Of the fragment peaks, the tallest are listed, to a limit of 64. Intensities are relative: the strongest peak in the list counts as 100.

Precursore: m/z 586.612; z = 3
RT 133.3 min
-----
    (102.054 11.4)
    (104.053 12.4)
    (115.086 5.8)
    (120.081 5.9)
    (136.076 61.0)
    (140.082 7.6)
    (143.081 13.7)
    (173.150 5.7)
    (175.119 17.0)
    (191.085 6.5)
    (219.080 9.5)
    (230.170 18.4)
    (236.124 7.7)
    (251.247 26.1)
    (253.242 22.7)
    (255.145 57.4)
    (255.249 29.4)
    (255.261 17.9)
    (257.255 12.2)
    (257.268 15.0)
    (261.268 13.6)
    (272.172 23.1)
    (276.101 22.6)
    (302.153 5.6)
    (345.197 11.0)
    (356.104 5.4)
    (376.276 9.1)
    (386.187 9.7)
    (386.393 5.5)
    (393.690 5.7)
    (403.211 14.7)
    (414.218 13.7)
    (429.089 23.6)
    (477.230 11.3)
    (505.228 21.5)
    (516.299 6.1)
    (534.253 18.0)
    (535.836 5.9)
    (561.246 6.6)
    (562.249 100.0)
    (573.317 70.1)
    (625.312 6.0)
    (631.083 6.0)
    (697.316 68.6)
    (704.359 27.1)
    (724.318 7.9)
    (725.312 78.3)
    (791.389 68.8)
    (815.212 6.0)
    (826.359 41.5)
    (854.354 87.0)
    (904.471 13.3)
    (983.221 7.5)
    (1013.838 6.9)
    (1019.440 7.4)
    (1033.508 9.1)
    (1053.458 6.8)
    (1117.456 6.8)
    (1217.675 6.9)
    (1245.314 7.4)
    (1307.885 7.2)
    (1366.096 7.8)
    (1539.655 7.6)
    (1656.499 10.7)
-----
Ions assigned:
175.119 → y1
272.172 → y2
403.211 → y3
516.299 → y4
573.317 → y5
704.359 → y6
791.389 → y7
904.471 → y8
1033.508 → y9
345.197 → b1
505.228 → b2
562.249 → b3
725.312 → b4
854.354 → b5
255.145 → y2-NH3
386.187 → y3-NH3
477.230 → a2
534.253 → a3
697.316 → a4
826.359 → a5
191.085 → internal SM-CO
219.080 → internal SM
276.101 → internal SMG
302.153 → internal MGL
102.054 → immonium E
104.053 → immonium M
136.076 → immonium Y
230.170 → cleaved tag
Top candidate: (+229.16)-DC(+57.02)GYEISMGLMPR
Probability correct: 0.99
Also possible: nothing close
Chemical formula: C71[13C]4H121N18[15N]O23S3
Monoisotopic mass: 1756.8149 Da
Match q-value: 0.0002
Protein match: Alpha-aminoadipic semialdehyde synthase, mitochondrial (A0A3Q2FFP1)
Species: Cyprinodon variegatus
Observed mass: 1756.814 Da
Residues the ladder does not order: none

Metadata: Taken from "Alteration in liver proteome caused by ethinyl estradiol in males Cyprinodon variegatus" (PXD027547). This sample is of Cyprinodon variegatus origin. Sample conditions: run type: fraction series; material: liver; sex: male; TMT mix: 5 ethinyl estradiol 100 ng/L pools and 5 solvent control (DMSO) pools; time: 7 days exposure. The digest was prepared with trypsin. Recorded on LTQ Orbitrap Elite.